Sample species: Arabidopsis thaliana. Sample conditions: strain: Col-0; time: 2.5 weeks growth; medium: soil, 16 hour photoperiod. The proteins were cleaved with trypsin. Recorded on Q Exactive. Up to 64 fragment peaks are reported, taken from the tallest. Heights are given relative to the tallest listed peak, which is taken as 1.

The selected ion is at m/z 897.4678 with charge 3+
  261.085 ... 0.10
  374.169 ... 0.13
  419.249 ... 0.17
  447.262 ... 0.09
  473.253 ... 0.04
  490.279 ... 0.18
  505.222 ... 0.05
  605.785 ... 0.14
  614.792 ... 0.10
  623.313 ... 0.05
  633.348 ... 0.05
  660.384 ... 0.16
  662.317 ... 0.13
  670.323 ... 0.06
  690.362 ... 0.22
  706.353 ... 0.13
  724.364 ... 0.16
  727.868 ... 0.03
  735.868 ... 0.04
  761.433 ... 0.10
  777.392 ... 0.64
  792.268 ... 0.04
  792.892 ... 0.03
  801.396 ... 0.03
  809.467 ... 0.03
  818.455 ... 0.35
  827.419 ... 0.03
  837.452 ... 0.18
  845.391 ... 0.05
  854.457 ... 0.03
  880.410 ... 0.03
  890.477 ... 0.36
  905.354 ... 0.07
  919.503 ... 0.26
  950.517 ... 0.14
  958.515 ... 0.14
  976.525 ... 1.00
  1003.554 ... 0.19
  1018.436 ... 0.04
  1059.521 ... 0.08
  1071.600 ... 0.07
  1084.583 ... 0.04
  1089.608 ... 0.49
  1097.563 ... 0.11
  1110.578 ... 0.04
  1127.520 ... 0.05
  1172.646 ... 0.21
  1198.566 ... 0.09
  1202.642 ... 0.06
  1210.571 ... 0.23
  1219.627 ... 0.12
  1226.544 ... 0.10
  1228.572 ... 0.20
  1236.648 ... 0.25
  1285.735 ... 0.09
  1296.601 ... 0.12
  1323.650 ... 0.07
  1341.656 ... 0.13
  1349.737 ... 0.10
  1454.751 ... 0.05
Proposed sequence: EMLMPKDPNATIIM[+15.9949]LGTGTGIAPFR, 0.99
Modifications: oxidation on M14
Formula: C118H196N30O35S3
Cleavages seen: 13 of 24
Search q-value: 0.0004
Measured neutral mass: 2689.382 Da
Residues the ladder does not order: E1-M4, P5-D7, P8-A10, G20-I21, A22-R25
Ion assignments:
  261.085 ... 0.10 "n/a"
  374.169 ... 0.13 "n/a"
  419.249 ... 0.17 "n/a"
  447.262 ... 0.09 "n/a"
  473.253 ... 0.04 "y4-NH3"
  490.279 ... 0.18 "y4"
  505.222 ... 0.05 "b4"
  605.785 ... 0.14 "b11-H2O²⁺"
  614.792 ... 0.10 "b11²⁺"
  623.313 ... 0.05 "int PKDPNA"
  633.348 ... 0.05 "n/a"
  660.384 ... 0.16 "y6"
  662.317 ... 0.13 "n/a"
  670.323 ... 0.06 "n/a"
  690.362 ... 0.22 "n/a"
  706.353 ... 0.13 "n/a"
  724.364 ... 0.16 "n/a"
  727.868 ... 0.03 "b13²⁺"
  735.868 ... 0.04 "n/a"
  761.433 ... 0.10 "y7"
  777.392 ... 0.64 "n/a"
  792.268 ... 0.04 "n/a"
  792.892 ... 0.03 "n/a"
  801.396 ... 0.03 "b14²⁺"
  809.467 ... 0.03 "n/a"
  818.455 ... 0.35 "y8"
  827.419 ... 0.03 "n/a"
  837.452 ... 0.18 "n/a"
  845.391 ... 0.05 "b7"
  854.457 ... 0.03 "n/a"
  880.410 ... 0.03 "n/a"
  890.477 ... 0.36 "n/a"
  905.354 ... 0.07 "n/a"
  919.503 ... 0.26 "y9"
  950.517 ... 0.14 "n/a"
  958.515 ... 0.14 "y10-H2O"
  976.525 ... 1.00 "y10"
  1003.554 ... 0.19 "n/a"
  1018.436 ... 0.04 "n/a"
  1059.521 ... 0.08 "n/a"
  1071.600 ... 0.07 "y11-H2O"
  1084.583 ... 0.04 "y21-H2O²⁺"
  1089.608 ... 0.49 "y11"
  1097.563 ... 0.11 "n/a"
  1110.578 ... 0.04 "n/a"
  1127.520 ... 0.05 "b10"
  1172.646 ... 0.21 "y12-CH4SO"
  1198.566 ... 0.09 "n/a"
  1202.642 ... 0.06 "n/a"
  1210.571 ... 0.23 "b11-H2O"
  1219.627 ... 0.12 "y12-NH3"
  1226.544 ... 0.10 "n/a"
  1228.572 ... 0.20 "b11"
  1236.648 ... 0.25 "y12"
  1285.735 ... 0.09 "y13-CH4SO"
  1296.601 ... 0.12 "n/a"
  1323.650 ... 0.07 "b12-H2O"
  1341.656 ... 0.13 "b12"
  1349.737 ... 0.10 "y13"
  1454.751 ... 0.05 "b13"